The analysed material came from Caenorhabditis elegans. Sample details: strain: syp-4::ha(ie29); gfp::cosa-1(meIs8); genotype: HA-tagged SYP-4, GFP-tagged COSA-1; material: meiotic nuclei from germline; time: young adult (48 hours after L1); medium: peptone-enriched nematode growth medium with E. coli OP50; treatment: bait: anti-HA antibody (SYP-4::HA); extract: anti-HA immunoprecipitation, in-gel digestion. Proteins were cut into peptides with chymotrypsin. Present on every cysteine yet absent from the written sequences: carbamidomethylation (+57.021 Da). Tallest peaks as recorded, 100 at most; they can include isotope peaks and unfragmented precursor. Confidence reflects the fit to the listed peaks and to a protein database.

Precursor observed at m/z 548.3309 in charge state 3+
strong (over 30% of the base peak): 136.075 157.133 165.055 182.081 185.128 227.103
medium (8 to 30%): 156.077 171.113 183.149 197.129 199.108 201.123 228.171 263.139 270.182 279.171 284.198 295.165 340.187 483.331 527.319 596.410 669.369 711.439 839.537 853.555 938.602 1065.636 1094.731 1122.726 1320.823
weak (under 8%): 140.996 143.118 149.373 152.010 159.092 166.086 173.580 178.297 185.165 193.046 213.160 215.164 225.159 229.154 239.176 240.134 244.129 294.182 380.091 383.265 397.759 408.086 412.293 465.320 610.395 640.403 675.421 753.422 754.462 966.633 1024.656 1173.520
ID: ALVKAIKELGVPELY, firm
Formula: C78H131N17O21
Matched intensity: 64%
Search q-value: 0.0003
Taxon: Caenorhabditis elegans
Peak labels:
y1 182.081
immonium Y 136.075
int. PE 227.103
b2 185.128
a2 157.133
int. PE-CO 199.108
b11 1122.726
int. PEL 340.187
int. LGV 270.182
b6 596.410
a11 1094.731
b3 284.198
b5 483.331
int. LG 171.113
y2 295.165
b8 853.555
int. VK 228.171
int. VP 197.129
int. LV 213.160
b12^2 610.395
b4 412.293
b9 966.633
b5-H2O 465.320
int. LG-CO 143.118
int. LV-CO 185.165